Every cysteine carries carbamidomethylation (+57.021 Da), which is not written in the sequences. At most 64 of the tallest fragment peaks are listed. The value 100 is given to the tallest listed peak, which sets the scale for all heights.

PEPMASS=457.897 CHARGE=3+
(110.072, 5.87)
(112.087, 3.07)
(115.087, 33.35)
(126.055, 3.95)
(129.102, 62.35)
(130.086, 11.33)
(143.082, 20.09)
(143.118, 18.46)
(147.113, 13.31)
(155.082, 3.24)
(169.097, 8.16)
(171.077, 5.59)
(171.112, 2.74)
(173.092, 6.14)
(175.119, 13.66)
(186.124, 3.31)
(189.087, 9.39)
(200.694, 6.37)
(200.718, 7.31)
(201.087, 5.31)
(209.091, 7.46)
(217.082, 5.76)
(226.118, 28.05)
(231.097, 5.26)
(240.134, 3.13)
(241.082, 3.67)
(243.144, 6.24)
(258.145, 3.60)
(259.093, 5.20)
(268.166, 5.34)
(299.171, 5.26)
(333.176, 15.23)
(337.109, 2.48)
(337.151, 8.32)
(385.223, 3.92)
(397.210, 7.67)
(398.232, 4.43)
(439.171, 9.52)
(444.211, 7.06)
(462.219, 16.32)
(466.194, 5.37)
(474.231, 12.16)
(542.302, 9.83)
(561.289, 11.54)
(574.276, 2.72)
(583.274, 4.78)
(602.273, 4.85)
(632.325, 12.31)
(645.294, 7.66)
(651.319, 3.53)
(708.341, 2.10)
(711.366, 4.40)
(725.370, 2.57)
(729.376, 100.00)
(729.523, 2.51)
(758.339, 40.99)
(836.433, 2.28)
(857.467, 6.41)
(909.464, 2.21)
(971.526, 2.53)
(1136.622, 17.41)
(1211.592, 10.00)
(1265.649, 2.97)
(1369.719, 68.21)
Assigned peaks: 147.113 [y1], 333.176 [y3], 462.219 [y4], 561.289 [y5], 632.325 [y6], 729.376 [y7], 857.467 [y8], 971.526 [y9], 143.082 [b2], 129.102 [y1-H2O], 130.086 [y1-NH3], 258.145 [y2-H2O], 444.211 [y4-H2O], 711.366 [y7-H2O], 1211.592 [y11-H2O], 115.087 [a2], 268.166 [internal PAV], 397.210 [internal PAVE], 583.274 [internal PAVEGE]
Candidate peptides:
* AAEENKPAVEGEK (0.99)
Elemental formula: C57H94N16O23; Calculated monoisotopic mass: 1370.6678 Da; Intensity explained: 47%; From protein: Neurofilament heavy polypeptide (LOC725960, A0A7M7FZR7); Measured neutral mass: 1370.669 Da; Order not fixed by the main ion series: G11-E12

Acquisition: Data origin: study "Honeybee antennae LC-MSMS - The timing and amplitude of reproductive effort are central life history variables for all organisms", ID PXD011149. Source species: Apis mellifera. Cleavage enzyme: trypsin. MS/MS acquired on Q Exactive.